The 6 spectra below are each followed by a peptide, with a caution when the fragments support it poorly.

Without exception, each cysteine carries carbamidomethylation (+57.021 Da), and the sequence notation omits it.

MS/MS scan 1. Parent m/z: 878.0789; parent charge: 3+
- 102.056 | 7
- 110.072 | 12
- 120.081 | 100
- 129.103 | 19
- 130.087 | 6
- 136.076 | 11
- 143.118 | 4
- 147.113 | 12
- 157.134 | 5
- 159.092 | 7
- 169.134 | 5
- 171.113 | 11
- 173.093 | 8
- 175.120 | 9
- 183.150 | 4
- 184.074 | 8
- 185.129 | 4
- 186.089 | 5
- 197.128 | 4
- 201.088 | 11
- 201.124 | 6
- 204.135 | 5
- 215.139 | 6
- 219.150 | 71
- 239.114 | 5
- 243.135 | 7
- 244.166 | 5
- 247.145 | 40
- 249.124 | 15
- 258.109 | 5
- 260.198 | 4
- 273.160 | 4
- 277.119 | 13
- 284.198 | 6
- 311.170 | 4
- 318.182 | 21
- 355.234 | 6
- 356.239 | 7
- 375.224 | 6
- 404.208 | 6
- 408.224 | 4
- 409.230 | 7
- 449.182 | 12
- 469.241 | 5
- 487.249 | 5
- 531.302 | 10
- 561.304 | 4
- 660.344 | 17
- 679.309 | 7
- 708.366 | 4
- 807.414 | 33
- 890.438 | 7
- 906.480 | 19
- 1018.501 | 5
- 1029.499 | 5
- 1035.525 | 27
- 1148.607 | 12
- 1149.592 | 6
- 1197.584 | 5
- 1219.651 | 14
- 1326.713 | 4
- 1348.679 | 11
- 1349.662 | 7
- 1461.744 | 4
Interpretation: FVAEGSNM[Oxidation]GCTLEAIEVFENNRK picked at isotope +1 (very likely)
From protein: NADP-specific glutamate dehydrogenase (gdh, P00369)
Labelled peaks:
| m/z | ion |
|---|---|
| 120.081 | imm. F |
| 219.150 | a2 |
| 247.145 | b2 |
| 807.414 | y6 |
| 1035.525 | y8 |
| 318.182 | b3 |
| 906.480 | y7 |
| 129.103 | y1-H2O |
| 660.344 | y5 |
| 249.124 | FE-CO internal |
| 1219.651 | y10 |
| 277.119 | FE internal |
| 1148.607 | y9 |
| 147.113 | y1 |
| 201.088 | AE internal |
| 171.113 | VA internal |
| 1348.679 | y11 |
| 531.302 | y4 |
| 173.093 | AE-CO internal |
| 890.438 | y15++ |
| 243.135 | LE internal |
| 102.056 | imm. E |
| 404.208 | y6++ |
| 130.087 | y1-NH3 |
| 215.139 | TL internal |
| 258.109 | AEG internal |
| 1018.501 | y8-NH3 |
| 157.134 | AI-CO internal |
| 185.129 | AI internal |
| 197.128 | TL-H2O internal |
| 143.118 | VA-CO internal |

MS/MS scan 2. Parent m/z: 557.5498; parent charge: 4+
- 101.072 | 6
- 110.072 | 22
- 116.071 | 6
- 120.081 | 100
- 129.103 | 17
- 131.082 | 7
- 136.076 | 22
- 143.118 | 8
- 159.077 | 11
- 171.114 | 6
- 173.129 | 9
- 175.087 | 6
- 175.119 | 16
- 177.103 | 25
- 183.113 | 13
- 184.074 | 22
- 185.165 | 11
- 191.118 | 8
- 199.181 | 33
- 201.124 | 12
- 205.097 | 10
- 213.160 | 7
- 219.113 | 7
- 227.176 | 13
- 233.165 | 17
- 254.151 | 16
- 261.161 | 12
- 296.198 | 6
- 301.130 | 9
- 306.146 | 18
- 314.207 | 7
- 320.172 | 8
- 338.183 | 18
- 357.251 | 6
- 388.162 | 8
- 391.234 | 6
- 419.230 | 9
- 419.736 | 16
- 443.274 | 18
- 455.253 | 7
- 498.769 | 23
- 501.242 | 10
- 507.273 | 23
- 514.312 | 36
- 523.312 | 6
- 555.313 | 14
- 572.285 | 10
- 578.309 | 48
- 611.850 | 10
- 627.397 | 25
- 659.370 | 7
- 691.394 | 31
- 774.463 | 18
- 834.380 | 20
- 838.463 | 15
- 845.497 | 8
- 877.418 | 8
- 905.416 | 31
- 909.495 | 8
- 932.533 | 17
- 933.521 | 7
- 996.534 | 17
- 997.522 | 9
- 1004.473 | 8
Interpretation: LSHYAFDAVLLSAFLAGM[Oxidation]KR picked at isotope +1 (near certain)
From protein: DUF1748-domain-containing protein (NCU06076, V5IMF7)
Labelled peaks:
| m/z | ion |
|---|---|
| 120.081 | imm. F |
| 578.309 | y5 |
| 514.312 | y5-CH4SO |
| 199.181 | LL-CO internal |
| 905.416 | b8 |
| 691.394 | y6 |
| 627.397 | y6-CH4SO |
| 498.769 | y9++ |
| 507.273 | y4 |
| 136.076 | imm. Y |
| 110.072 | imm. H |
| 834.380 | b7 |
| 338.183 | b3 |
| 774.463 | y7-CH4SO |
| 443.274 | y4-CH4SO |
| 306.146 | SAF internal |
| 996.534 | y9 |
| 233.165 | FL-CO internal |
| 932.533 | y9-CH4SO |
| 175.119 | y1 |
| 419.736 | y7++ |
| 838.463 | y7 |
| 555.313 | y10++ |
| 227.176 | LL internal |
| 183.113 | b2-H2O |
| 201.124 | b2 |
| 261.161 | FL internal |
| 185.165 | VL-CO internal |
| 159.077 | SA internal |
| 611.850 | y11++ |
| 501.242 | b4 |
| 572.285 | b5 |
| 301.130 | HY internal |
| 173.129 | a2 |
| 419.230 | LSAF internal |
| 909.495 | y8 |
| 320.172 | b3-H2O |
| 845.497 | y8-CH4SO |
| 388.162 | SHY internal |
| 877.418 | a8 |
| 191.118 | AF-CO internal |
| 143.118 | AV-CO internal |
| 131.082 | SA-CO internal |
| 455.253 | y8++ |
| 219.113 | AF internal |
| 213.160 | VL internal |
| 314.207 | LLS internal |
| 523.312 | y10-CH4SO++ |
| 296.198 | LLS-H2O internal |
| 171.114 | AV internal |

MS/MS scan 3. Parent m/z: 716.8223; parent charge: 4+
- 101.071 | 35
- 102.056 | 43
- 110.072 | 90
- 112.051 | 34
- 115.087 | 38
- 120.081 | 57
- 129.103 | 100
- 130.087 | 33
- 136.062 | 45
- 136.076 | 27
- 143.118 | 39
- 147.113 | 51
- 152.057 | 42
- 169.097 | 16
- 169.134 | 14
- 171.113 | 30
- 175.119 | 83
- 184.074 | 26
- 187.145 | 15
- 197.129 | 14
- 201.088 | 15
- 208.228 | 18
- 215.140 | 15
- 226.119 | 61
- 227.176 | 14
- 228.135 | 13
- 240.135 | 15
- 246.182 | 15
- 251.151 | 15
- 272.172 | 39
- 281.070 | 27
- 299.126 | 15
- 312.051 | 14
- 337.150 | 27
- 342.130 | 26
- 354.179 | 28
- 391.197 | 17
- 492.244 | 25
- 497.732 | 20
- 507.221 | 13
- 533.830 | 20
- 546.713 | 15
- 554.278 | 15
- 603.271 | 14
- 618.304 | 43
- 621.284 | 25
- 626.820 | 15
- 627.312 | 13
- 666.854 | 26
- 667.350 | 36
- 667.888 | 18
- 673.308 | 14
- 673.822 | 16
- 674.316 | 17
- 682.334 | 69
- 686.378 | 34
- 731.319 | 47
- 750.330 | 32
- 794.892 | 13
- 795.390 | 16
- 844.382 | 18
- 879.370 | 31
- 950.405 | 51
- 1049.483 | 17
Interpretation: S[Phospho]RGPSTASMHIQQPQQVAEEETSER picked at isotope +1 (toss-up) or SRGPS[Phospho]TASMHIQQPQQVAEEETSER picked at isotope +1 (long shot) or SRGPSTAS[Phospho]MHIQQPQQVAEEETSER picked at isotope +1 (long shot) or SRGPST[Phospho]ASMHIQQPQQVAEEETSER picked at isotope +1 (long shot)
Same sequence; the site is what is uncertain.
From protein: Myosin class II heavy chain (NCU09104, Q7SFP6)
Labelled peaks, taking the likeliest candidate:
| m/z | ion |
|---|---|
| 110.072 | imm. H |
| 175.119 | y1 |
| 682.334 | b13-H3PO4++ |
| 950.405 | y8 |
| 731.319 | b13++ |
| 102.056 | imm. E |
| 618.304 | b12-H3PO4++ |
| 101.071 | imm. Q |
| 750.330 | y6 |
| 879.370 | y7 |
| 354.179 | QQP internal |
| 621.284 | y5 |
| 492.244 | y4 |
| 497.732 | b10-H3PO4++ |
| 1049.483 | y9 |
| 391.197 | y3 |
| 795.390 | b15-H3PO4++ iso1 |
| 546.713 | b10++ |
| 554.278 | b11-H3PO4++ |
| 603.271 | b11++ |
| 794.892 | b15-H3PO4++ |

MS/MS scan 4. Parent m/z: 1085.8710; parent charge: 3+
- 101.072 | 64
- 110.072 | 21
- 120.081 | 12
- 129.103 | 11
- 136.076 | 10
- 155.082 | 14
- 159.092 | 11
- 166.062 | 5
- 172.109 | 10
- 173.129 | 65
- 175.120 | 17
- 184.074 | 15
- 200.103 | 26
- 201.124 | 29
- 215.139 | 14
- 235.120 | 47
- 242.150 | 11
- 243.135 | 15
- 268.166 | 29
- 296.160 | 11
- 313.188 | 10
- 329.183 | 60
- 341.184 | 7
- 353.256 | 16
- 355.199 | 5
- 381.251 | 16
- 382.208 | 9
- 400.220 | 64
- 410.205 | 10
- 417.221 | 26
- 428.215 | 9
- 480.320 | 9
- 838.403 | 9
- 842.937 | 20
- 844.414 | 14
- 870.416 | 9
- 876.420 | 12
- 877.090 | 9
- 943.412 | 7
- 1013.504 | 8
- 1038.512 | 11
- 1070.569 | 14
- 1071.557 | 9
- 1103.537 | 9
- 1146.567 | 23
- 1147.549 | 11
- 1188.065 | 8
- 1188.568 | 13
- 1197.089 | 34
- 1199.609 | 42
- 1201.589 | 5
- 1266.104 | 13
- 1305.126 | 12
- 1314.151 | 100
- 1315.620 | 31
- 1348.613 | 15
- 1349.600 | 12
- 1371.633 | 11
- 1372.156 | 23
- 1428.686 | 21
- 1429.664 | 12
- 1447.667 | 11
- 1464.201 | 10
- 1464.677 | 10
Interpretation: SLQAIDPHTSEYIDRLTDEGSLYNTIFR picked at isotope +1 (very likely)
From protein: Eukaryotic translation initiation factor 3 subunit C (nip-1, Q7SBD4)
Labelled peaks:
| m/z | ion |
|---|---|
| 1314.151 | y22++ |
| 173.129 | a2 |
| 101.072 | imm. Q |
| 400.220 | b4 |
| 329.183 | b3 |
| 235.120 | PH internal |
| 1199.609 | y10 |
| 1197.089 | y20++ |
| 201.124 | b2 |
| 200.103 | QA internal |
| 1146.567 | y19++ |
| 110.072 | imm. H |
| 842.937 | y14++ |
| 175.120 | y1 |
| 1070.569 | y9 |
| 215.139 | LT internal |
| 1188.568 | y20-NH3++ |
| 120.081 | imm. F |
| 1305.126 | y22-H2O++ |
| 1038.512 | y17++ |
| 242.150 | LQ internal |
| 172.109 | QA-CO internal |
| 136.076 | imm. Y |
| 313.188 | LQA internal |
| 382.208 | b4-H2O |
| 428.215 | QAID internal |

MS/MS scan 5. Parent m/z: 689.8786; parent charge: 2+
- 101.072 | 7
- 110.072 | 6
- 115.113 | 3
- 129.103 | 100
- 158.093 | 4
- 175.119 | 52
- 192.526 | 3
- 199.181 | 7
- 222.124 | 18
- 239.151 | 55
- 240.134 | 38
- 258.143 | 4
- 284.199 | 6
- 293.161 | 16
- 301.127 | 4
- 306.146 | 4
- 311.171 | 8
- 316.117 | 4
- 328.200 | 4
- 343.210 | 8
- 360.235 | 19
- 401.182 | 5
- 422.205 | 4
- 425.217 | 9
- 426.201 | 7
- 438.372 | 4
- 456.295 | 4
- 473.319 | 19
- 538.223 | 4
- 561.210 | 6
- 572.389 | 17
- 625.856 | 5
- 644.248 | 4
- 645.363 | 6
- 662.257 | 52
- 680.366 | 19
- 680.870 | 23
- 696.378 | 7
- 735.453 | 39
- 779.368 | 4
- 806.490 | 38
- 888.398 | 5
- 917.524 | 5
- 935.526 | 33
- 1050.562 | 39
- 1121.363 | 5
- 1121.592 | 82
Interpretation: QKADEAYVIGKR picked at isotope +1 (near certain)
From protein: Pyruvate carboxylase (suc, Q7SHV6)
Labelled peaks:
| m/z | ion |
|---|---|
| 1121.592 | y10 |
| 239.151 | b2-H2O |
| 175.119 | y1 |
| 1050.562 | y9 |
| 735.453 | y6 |
| 240.134 | b2-NH3 |
| 806.490 | y7 |
| 935.526 | y8 |
| 680.870 | p-NH3++ |
| 680.366 | p-H2O++ |
| 360.235 | y3 |
| 473.319 | y4 |
| 572.389 | y5 |
| 425.217 | b4-H2O |
| 311.171 | b3-NH3 |
| 343.210 | y3-NH3 |
| 101.072 | a1 |
| 426.201 | b4-NH3 |
| 917.524 | y8-H2O |
| 888.398 | b8-NH3 |
| 328.200 | b3 |
| 316.117 | ADE internal |
| 456.295 | y4-NH3 |
| 158.093 | y1-NH3 |

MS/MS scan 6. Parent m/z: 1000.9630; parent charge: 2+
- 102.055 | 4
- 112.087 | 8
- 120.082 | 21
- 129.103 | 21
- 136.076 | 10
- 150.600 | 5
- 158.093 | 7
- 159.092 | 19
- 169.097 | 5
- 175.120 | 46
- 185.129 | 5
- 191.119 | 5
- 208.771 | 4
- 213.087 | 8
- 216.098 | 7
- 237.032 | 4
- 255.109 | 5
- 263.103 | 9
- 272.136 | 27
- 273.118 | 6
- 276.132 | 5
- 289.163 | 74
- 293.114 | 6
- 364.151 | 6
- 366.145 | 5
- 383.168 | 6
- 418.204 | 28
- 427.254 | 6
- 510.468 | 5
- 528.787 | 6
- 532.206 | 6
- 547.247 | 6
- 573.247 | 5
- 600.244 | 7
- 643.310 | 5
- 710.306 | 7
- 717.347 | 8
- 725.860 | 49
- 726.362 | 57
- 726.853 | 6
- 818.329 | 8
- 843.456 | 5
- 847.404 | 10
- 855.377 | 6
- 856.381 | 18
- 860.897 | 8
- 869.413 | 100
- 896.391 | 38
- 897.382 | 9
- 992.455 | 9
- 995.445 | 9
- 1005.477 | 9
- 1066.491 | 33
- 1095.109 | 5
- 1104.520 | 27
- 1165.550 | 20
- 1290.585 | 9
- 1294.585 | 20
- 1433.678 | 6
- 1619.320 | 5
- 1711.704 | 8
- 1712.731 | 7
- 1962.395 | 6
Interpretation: FDTADREVAVWYEENR picked at isotope +1 (near certain)
From protein: Acetyl-CoA carboxylase (NCU08535, Q7SBL5)
Labelled peaks:
| m/z | ion |
|---|---|
| 869.413 | y14++ |
| 289.163 | y2 |
| 726.362 | y11++ iso1 |
| 725.860 | y11++ |
| 175.120 | y1 |
| 896.391 | y6 |
| 1066.491 | y8 |
| 418.204 | y3 |
| 272.136 | y2-NH3 |
| 1104.520 | b10 |
| 120.082 | imm. F |
| 1165.550 | y9 |
| 1294.585 | y10 |
| 159.092 | imm. W |
| 856.381 | b14++ |
| 136.076 | imm. Y |
| 995.445 | y7 |
| 263.103 | b2 |
| 1005.477 | b9 |
| 860.897 | y14-NH3++ |
| 818.329 | b7-NH3 |
| 717.347 | y11-NH3++ |
| 112.087 | imm. R-NH3 |
| 710.306 | y5 |
| 158.093 | y1-NH3 |
| 532.206 | b5-H2O |
| 1433.678 | y11-NH3 |
| 293.114 | YE internal |
| 364.151 | b3 |
| 547.247 | y4 |
| 102.055 | imm. E |

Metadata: The sample was prepared from Neurospora crassa. The protein sample was treated with trypsin for digestion. MS used: Q Exactive.